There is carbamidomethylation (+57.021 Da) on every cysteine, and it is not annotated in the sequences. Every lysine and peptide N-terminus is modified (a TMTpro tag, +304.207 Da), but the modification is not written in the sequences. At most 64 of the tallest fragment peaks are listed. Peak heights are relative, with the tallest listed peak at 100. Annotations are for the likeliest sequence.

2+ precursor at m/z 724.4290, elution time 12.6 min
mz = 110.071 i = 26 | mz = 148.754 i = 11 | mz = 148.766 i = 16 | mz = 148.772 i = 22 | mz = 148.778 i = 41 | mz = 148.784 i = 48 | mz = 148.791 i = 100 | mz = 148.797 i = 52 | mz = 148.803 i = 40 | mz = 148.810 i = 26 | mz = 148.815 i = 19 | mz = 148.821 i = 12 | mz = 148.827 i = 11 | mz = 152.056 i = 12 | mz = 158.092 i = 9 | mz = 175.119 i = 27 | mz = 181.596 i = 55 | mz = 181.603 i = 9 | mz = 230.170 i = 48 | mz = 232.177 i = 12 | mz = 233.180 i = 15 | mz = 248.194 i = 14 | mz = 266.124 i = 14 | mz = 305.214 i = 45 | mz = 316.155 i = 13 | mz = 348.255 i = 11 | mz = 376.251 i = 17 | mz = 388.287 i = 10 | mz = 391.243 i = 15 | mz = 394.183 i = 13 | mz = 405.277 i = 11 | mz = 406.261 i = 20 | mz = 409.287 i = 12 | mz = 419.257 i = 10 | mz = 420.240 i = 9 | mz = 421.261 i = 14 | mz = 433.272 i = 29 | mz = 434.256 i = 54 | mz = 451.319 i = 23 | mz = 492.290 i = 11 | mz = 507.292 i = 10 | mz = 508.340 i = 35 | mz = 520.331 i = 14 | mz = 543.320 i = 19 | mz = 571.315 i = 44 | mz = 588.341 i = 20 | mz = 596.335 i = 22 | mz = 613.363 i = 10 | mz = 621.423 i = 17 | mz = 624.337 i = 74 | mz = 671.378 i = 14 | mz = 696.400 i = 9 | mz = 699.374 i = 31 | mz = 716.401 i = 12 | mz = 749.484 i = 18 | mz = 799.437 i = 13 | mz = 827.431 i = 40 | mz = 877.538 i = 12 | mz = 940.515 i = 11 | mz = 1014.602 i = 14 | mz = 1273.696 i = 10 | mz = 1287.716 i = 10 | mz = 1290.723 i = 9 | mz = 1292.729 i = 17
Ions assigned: 451.319 y1 +K; 508.340 y2 +G; 621.423 y3 +L; 749.484 y4 +Q; 877.538 y5 +Q; 1014.602 y6 +H; 434.256 b1 +E; 571.315 b2 +H; 699.374 b3 +Q; 827.431 b4 +Q; 940.515 b5 +L; 406.261 a1; 543.320 a2; 671.378 a3; 799.437 a4; 394.183 int HQQ; 110.071 immonium H; 305.214 cleaved tag
Peptide: EHQQLGK (0.99)
Mods: only the fixed ones | Formula: C51[13C]14H108N14[15N]4O18 | Calculated monoisotopic mass: 1446.8440 Da | Error: -0.4 ppm | Matched intensity: 31% | Cleavages seen: 6 of 6 | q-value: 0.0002 | Precursor neutral mass: 1446.843 Da | Stretches of unproven order: none

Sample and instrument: Sample species: Mus musculus. Conditions of this sample: material: liver; mixed channels: liver from 8 mouse strains (129S1/SvImJ, A/J, C57BL/6J, CAST/EiJ, NOD/ShiLtJ, NZO/HlLtJ, PWK/PhJ, WSB/EiJ). Protein digestion was performed with trypsin. For these measurements the instrument was Orbitrap Eclipse and fragmentation was done by HCD.